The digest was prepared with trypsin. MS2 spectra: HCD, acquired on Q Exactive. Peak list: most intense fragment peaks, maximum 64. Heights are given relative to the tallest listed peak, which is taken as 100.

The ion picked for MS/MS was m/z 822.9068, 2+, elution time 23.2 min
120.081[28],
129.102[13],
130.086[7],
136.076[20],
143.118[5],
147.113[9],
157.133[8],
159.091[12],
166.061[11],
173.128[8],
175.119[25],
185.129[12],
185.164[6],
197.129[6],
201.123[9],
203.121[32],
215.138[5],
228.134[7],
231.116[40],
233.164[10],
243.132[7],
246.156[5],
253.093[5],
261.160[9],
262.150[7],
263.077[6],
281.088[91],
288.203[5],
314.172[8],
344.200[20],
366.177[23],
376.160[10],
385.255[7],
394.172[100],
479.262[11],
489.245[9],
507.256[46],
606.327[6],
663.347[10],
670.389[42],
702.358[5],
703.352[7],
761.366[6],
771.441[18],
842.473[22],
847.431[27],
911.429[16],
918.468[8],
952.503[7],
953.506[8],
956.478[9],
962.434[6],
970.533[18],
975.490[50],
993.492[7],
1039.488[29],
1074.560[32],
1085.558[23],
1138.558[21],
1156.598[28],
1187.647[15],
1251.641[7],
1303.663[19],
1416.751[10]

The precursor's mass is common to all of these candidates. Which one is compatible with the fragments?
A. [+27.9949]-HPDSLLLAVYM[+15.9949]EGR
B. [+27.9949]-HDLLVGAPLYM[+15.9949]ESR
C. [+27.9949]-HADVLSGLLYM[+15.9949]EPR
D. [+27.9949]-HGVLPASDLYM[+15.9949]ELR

B fits best. Compare the matched b and y ions: 2 for A, 12 for B, 2 for C and 4 for D.

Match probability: 85%
Peak assignments: 175.119: y1 | 262.150: y2 | 911.429: y7 | 1039.488: y9 | 1138.558: y10 | 1251.641: y11 | 166.061: b1 | 281.088: b2 | 394.172: b3 | 507.256: b4 | 606.327: b5 | 663.347: b6 | 847.431: y7-CH4SO | 918.468: y8-CH4SO | 975.490: y9-CH4SO | 1074.560: y10-CH4SO | 1187.647: y11-CH4SO | 263.077: b2-H2O | 376.160: b3-H2O | 489.245: b4-H2O | 253.093: a2 | 366.177: a3 | 479.262: a4 | 228.134: internal VGA | 136.076: imm(Y)